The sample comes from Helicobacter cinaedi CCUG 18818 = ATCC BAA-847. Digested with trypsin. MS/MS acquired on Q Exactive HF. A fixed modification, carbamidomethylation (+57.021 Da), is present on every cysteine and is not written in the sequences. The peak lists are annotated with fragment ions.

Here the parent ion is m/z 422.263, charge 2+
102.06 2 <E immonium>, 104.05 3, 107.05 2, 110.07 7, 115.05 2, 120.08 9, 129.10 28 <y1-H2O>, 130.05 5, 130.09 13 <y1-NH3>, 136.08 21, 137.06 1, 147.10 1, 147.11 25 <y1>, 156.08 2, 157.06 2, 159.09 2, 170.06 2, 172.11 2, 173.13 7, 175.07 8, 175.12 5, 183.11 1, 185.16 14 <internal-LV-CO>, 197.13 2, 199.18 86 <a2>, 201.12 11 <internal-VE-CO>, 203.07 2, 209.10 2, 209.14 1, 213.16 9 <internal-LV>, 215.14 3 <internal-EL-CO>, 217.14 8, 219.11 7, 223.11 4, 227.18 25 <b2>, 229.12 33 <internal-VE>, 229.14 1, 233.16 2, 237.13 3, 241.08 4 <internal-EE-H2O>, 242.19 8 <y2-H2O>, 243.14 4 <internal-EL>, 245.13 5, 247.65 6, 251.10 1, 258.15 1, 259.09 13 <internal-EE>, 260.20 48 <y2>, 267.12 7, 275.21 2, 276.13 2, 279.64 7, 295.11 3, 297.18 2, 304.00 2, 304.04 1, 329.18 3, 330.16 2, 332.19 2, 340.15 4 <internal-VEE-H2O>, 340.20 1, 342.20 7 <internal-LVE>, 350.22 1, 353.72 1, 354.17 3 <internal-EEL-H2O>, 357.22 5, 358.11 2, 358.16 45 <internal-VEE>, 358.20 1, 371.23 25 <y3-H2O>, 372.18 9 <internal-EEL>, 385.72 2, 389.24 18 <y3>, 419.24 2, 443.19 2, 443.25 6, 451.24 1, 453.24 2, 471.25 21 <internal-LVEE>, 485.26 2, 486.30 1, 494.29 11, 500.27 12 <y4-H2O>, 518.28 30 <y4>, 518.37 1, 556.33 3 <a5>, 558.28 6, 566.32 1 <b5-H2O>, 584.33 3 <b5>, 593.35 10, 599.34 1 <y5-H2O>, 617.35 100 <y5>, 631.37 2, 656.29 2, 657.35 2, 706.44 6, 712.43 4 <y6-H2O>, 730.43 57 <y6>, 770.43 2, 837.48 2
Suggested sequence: ILVEELK [0.99]
Modifications: none
Bonds covered: 6 of 6
Protein: Probable ATP-binding protein YbiT (HCBAA847_2073, A0AAI8MP28)
Location: 366-372
Organism: Helicobacter cinaedi
Neutral mass: 842.511 Da